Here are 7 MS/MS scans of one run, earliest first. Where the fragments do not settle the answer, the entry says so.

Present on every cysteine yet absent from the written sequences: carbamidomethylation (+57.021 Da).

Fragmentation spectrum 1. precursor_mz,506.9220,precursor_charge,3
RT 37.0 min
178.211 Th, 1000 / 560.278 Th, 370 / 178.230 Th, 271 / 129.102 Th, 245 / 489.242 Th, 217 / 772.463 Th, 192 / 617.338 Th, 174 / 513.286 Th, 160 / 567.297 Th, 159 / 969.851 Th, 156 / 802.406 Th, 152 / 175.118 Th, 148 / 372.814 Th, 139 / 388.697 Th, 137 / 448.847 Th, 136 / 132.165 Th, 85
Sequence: ETISTANK[GG]ANAER
How sure: 0.90
Molecular formula: C60H103N21O25
Calculated monoisotopic mass: 1517.7434 Da
Intensity explained: 24%
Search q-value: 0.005
Residues whose order the peaks leave open: E1-N7, N10-E12
Assigned peaks:
mz,ion
175.118,y1
489.242,y4
560.278,y5
802.406,y6

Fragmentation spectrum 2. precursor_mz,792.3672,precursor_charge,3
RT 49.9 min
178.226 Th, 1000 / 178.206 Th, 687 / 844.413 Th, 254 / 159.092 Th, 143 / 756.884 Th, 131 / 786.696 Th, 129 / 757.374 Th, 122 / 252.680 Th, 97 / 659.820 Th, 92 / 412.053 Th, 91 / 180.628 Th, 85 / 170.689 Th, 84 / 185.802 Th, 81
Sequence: WCDCKLPNSK[GG]QSQDEPLR
How sure: 0.55
Alternatives: WCDCK[GG]LPNSKQSQDEPLR (prob. 0.05)
The site of the modification is ambiguous.
Assigned peaks for the first candidate:
mz,ion
159.092,immonium W
756.884,y12²⁺
757.374,y6
786.696,parent-NH3³⁺
844.413,y7

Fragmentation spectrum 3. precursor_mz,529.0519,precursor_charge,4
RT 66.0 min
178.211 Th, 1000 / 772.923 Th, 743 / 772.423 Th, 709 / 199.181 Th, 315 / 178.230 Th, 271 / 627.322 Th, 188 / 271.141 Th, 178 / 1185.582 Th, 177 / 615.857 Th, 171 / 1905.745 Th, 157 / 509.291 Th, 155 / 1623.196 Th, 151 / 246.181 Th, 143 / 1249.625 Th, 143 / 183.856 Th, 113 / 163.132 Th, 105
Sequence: LITK[GG]PSEGTTLRVEDLVK
How sure: 0.60
Assigned peaks:
mz,ion
199.181,a2
246.181,y2
615.857,y11²⁺
772.423,y14²⁺
772.923,y14²⁺+i

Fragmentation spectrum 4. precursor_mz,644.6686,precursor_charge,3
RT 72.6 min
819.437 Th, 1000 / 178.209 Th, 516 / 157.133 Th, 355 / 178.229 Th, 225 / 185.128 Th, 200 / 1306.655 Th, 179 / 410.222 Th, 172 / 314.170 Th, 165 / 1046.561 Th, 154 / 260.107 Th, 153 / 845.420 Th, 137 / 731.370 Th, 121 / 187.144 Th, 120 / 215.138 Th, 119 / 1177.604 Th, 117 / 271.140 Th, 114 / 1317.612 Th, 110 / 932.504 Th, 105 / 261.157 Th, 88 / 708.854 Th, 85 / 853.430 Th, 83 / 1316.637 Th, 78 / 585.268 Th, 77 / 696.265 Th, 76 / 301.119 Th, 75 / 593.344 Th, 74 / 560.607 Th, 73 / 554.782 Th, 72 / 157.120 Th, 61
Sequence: ALEIAQEMNIPEK[GG]GFK
How sure: 0.80
Alternatives: ALEIAQEMNIPEKGFK[GG] (prob. 0.20)
The site of the modification is ambiguous.
Assigned peaks for the first candidate:
mz,ion
157.133,a2
185.128,b2
314.170,b3
410.222,y6²⁺
593.344,y4
708.854,y11-H2O²⁺
819.437,y6
1046.561,y8
1177.604,y9
1306.655,y10

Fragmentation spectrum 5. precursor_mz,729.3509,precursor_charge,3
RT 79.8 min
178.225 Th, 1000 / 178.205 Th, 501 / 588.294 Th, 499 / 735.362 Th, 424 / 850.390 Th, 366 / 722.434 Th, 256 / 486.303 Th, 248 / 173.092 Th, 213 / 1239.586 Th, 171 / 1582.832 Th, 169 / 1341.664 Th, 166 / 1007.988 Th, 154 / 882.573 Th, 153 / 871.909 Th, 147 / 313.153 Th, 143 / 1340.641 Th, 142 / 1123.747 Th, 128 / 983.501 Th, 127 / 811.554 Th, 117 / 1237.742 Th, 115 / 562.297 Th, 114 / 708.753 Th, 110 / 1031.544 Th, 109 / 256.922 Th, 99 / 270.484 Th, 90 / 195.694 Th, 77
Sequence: TAGTICLETFK[GG]DFPQMGR
How sure: 0.90
Molecular formula: C94H148N26O30S2
Calculated monoisotopic mass: 2185.0296 Da
Intensity explained: 36%
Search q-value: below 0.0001
Residues whose order the peaks leave open: T1-A2, G3-I5, C6-E8, F10-K11, P14-R18
Assigned peaks:
mz,ion
173.092,b2
313.153,b4-H2O
588.294,y5
735.362,y6
850.390,y7
871.909,y13²⁺
1239.586,y9
1340.641,y10

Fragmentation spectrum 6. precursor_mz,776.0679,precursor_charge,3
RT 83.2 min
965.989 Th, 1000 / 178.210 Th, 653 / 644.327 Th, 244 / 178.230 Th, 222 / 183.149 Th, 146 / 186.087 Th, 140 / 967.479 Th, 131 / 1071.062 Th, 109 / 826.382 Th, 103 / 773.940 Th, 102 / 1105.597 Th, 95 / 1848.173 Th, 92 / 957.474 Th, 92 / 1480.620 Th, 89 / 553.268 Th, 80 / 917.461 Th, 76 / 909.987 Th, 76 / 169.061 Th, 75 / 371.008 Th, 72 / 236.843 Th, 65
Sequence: GQPLPPDLLQQAK[GG]CLGFSDK
How sure: 0.90
Molecular formula: C102H164N28O32S
Calculated monoisotopic mass: 2325.1787 Da
Intensity explained: 46%
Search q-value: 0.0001
Residues whose order the peaks leave open: G1-Q2, P3-L4, P6-K13, C14-L15, G16-K20
Assigned peaks:
mz,ion
169.061,b2-NH3
186.087,b2
553.268,y5
826.382,y7
917.461,y15²⁺
957.474,y16-NH3²⁺
965.989,y16²⁺
1071.062,y18²⁺

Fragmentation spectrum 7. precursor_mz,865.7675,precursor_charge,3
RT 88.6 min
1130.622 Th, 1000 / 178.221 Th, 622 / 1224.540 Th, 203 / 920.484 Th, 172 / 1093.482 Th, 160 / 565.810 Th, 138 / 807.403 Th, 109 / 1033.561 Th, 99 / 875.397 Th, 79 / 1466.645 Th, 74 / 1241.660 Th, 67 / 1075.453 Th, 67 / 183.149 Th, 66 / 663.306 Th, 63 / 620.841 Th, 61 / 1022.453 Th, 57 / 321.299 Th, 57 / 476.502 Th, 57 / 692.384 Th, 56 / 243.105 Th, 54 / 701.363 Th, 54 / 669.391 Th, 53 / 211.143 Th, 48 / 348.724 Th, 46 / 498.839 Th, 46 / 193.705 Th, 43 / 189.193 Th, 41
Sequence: DSFK[GG]AGGSASAMLQPLLDNQVGFK
How sure: 0.90
Molecular formula: C113H179N31O37S
Calculated monoisotopic mass: 2594.2799 Da
Intensity explained: 64%
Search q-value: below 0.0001
Residues whose order the peaks leave open: D1-A5, G6-S10, L13-Q14, N19-K24
Assigned peaks:
mz,ion
183.149,PL-CO internal
211.143,PL internal
565.810,y10²⁺
620.841,y11-H2O²⁺
663.306,b5
692.384,y6
807.403,y7
920.484,y8
1022.453,b10
1033.561,y9
1093.482,b11
1130.622,y10
1224.540,b12
1241.660,y11-NH3

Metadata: The sample under study is from Homo sapiens. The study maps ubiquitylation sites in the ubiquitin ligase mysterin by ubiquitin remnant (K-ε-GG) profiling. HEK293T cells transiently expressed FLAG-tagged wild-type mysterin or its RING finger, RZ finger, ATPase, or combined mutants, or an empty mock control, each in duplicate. The protease here was trypsin. MS2 spectra: HCD, acquired on Orbitrap Fusion Lumos.